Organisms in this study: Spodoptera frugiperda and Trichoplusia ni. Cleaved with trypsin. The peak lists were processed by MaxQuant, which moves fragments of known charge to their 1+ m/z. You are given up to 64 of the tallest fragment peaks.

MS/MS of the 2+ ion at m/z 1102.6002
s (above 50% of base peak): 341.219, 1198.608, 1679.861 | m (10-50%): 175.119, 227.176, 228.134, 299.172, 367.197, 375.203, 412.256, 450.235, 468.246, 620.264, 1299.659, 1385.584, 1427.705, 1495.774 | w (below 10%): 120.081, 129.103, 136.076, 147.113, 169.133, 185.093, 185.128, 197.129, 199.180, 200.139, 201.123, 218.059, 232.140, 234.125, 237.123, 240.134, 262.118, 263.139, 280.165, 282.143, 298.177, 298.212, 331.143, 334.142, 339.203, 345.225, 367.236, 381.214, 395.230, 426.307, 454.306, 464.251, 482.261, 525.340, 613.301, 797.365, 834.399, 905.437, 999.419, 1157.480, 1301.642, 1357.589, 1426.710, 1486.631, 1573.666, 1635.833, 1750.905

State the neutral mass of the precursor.
The expression (m/z − 1.00728) × 2 evaluates to 2203.186 Da.

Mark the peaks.
175.119: y1
620.264: y5
834.399: y7
905.437: y8
1198.608: y11
1299.659: y12
1495.774: y14
1679.861: y16
1750.905: y17
227.176: b2
341.219: b3
454.306: b4
525.340: b5
199.180: a2
426.307: a4
169.133: int PV-CO
185.093: int PS
185.128: int LA
197.129: int PV
200.139: int IN-CO
201.123: int VT
228.134: int IN
280.165: int PVT-H2O
282.143: int PSP
298.177: int PVT
299.172: int NLA
381.214: int PSPV
395.230: int PVTP
412.256: int INLA
482.261: int PSPVT

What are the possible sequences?
IINLAPSPVTPPVATLPGMC[+57.0215]R (firm, 99%)

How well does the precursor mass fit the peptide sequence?
From the calculated m/z, 1102.6001, an error of +0.1 ppm follows.

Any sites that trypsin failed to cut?
None.

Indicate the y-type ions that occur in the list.
y1, y5, y7, y8, y11, y12, y14, y16 and y17.